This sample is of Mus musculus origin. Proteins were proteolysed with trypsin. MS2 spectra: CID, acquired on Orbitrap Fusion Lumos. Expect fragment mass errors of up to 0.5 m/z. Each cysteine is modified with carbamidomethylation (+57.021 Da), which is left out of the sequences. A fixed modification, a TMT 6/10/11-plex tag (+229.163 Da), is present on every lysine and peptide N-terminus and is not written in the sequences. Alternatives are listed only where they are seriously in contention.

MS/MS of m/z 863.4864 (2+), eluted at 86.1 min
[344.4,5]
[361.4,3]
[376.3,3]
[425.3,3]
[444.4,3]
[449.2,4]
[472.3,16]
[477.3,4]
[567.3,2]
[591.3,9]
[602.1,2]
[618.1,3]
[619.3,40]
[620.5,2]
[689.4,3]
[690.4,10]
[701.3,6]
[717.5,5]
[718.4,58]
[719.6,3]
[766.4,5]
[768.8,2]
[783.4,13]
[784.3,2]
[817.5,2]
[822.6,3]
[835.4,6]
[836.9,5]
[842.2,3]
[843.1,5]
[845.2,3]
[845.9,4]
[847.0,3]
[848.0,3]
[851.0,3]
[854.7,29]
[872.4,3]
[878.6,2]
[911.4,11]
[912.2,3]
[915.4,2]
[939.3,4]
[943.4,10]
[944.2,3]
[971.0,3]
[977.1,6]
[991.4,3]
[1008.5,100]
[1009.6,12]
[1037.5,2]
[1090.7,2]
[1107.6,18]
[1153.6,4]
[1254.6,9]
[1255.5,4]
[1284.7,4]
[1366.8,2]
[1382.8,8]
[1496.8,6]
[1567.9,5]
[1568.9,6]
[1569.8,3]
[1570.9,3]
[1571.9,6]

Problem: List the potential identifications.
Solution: NQFVPGAPLMGPLR
Assignment confidence: very strong

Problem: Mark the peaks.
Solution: 783.4 -> y7 | 911.4 -> y9 | 1008.5 -> y10 | 1107.6 -> y11 | 1254.6 -> y12 | 1382.8 -> y13 | 472.3 -> b2 | 619.3 -> b3 | 718.4 -> b4 | 872.4 -> b6 | 943.4 -> b7 | 1153.6 -> b9 | 1284.7 -> b10 | 425.3 -> y4-NH3 | 766.4 -> y7-NH3 | 991.4 -> y10-NH3 | 701.3 -> b4-NH3 | 591.3 -> a3 | 690.4 -> a4 | 915.4 -> a7 | 854.7 -> parent-H2O++ | 784.3 -> y7 isotope | 944.2 -> b7 isotope | 1009.6 -> y10 isotope | 1255.5 -> y12 isotope